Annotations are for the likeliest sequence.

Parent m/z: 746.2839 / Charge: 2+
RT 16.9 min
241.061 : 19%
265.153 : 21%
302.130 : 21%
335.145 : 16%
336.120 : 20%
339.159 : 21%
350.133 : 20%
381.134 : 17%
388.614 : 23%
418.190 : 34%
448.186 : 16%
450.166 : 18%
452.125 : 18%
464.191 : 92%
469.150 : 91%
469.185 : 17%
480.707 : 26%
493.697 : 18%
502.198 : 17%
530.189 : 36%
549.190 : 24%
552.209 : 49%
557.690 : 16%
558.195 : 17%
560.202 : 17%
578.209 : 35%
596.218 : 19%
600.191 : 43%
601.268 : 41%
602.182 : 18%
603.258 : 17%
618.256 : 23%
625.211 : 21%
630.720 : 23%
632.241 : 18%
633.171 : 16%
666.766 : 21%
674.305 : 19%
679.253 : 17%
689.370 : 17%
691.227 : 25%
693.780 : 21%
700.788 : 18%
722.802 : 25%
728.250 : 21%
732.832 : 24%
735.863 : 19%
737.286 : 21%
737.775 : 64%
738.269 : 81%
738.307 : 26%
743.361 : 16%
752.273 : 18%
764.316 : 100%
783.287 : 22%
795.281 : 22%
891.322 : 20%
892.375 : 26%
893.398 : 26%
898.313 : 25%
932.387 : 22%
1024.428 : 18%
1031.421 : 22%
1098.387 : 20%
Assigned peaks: 464.191: y3+ | 764.316: y5+ | 892.375: y6+ | 241.061: b2+ | 469.150: b4+ | 600.191: b5+ | 728.250: b6+ | 452.125: b4-NH3+ | 737.775: parent-NH3++
ID: C[Pyro-carbamidomethyl]PNNMQYHEC[Carbamidomethyl]R
Match probability: 70%
Precursor neutral mass: 1490.553 Da

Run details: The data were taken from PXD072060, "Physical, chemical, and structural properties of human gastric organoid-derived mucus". The study's record names Homo sapiens and Sus scrofa domesticus. The sample: material: bioengineered gastric mucus (organoid air-liquid interface monolayer); strain: gastric organoid. For digestion, trypsin was used. The measurements were made on Bruker Daltonics timsTOF series.